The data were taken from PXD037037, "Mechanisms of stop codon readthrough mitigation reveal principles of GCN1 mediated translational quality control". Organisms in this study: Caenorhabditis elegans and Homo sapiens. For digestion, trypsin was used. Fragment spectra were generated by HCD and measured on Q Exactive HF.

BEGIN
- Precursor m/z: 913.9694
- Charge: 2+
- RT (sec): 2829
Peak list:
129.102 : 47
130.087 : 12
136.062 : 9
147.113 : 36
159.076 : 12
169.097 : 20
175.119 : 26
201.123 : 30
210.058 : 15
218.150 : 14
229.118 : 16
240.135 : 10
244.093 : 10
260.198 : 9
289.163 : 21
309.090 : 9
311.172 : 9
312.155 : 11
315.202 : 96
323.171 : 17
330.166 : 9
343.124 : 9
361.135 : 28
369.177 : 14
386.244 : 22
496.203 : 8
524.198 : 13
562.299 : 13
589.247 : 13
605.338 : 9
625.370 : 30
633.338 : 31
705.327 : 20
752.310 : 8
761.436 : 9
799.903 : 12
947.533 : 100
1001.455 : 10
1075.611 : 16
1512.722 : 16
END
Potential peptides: {"EVTGSDYKPGPAPAAAPAK": "99%"}
Modifications: none; Elemental formula: C81H127N21O27; Monoisotopic mass: 1825.9210 Da; Backbone bonds with an ion: 10 of 18; Protein match: glutamate--tRNA ligase (ears-1, Q23315); Protein positions: 985-1003; Taxon: Caenorhabditis elegans; Stretches of unproven order: E1-V2, G4-D6, P9-A12, P13-A15
Ions assigned: y1-H2O+ at 129.102, y1-NH3+ at 130.087, y1+ at 147.113, internal TG at 159.076, internal PA at 169.097, a2+ at 201.123, y2+ at 218.150, b2+ at 229.118, internal APA at 240.135, internal APAA at 311.172, b3-H2O+ at 312.155, y3+ at 315.202, internal PGPA at 323.171, b3+ at 330.166, internal TGSD at 361.135, b4-H2O+ at 369.177, y4+ at 386.244, b6+ at 589.247, y7+ at 625.370, b7+ at 752.310, y11+ at 947.533, b16+ at 1512.722